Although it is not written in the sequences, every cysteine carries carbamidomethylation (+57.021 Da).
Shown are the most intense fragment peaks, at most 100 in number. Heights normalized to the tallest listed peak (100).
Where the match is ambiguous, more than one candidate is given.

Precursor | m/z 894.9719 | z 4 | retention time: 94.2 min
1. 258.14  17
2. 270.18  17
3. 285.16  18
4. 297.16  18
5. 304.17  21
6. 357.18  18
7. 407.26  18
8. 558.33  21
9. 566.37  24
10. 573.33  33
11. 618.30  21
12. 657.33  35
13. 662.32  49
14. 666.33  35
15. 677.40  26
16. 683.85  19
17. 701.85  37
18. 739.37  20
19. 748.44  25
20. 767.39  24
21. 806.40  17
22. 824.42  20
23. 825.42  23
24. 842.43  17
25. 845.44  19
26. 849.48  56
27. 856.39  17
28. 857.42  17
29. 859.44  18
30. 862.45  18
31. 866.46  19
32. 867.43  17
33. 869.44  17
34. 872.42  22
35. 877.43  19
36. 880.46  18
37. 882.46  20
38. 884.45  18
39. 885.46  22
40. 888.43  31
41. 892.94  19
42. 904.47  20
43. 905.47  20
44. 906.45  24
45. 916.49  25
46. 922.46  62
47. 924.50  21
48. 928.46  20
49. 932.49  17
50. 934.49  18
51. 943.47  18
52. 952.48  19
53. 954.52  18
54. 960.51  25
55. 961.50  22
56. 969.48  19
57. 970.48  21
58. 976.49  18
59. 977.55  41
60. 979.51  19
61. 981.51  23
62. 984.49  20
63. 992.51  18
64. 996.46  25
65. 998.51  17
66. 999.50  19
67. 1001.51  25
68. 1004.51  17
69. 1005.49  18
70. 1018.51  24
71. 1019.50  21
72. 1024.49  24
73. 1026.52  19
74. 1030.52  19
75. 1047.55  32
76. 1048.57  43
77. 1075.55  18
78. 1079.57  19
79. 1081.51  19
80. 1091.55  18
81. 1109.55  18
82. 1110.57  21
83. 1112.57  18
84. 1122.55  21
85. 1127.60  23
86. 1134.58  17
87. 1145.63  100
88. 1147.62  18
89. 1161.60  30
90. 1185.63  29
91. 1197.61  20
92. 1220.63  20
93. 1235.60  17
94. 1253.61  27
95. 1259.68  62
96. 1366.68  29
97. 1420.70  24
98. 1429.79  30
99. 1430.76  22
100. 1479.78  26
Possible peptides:
1. FAAEEFKVPAATSAIITN[Deamidated]DGIGINPAQTAGNVFLK (55%)
2. FAAEEFKVPAATSAIITNDGIGINPAQTAGNVFLK selected as M+1 (25%)
Protein match: Ubiquitin-fold modifier 1 (UFM1, P61960)
Location: 35-69
Taxon: Homo sapiens
Fragment matches (top candidate):
y3 407.26
y6 677.40
y7 748.44
y8 849.48
y9 977.55
y10 1048.57
y11 1145.63
y11++ 573.33
y12 1259.68
y14 1429.79
b8 922.46
b11 1161.60
b14 1420.70
b15++ 767.39
y9-NH3 960.51
b8-H2O 904.47
b9-H2O 1001.51
b13-H2O++ 666.33
b14-H2O++ 701.85
int GIN 285.16
int PAQ 297.16
b8-H2O iso1 905.47

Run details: Organism(s): Homo sapiens. The sample: material: lung tissue; clinical group: lung adenocarcinoma tumor; method: nanoLC-MS/MS, Q Exactive Plus, data-dependent, label-free. Enzyme: trypsin. Frag. method: HCD.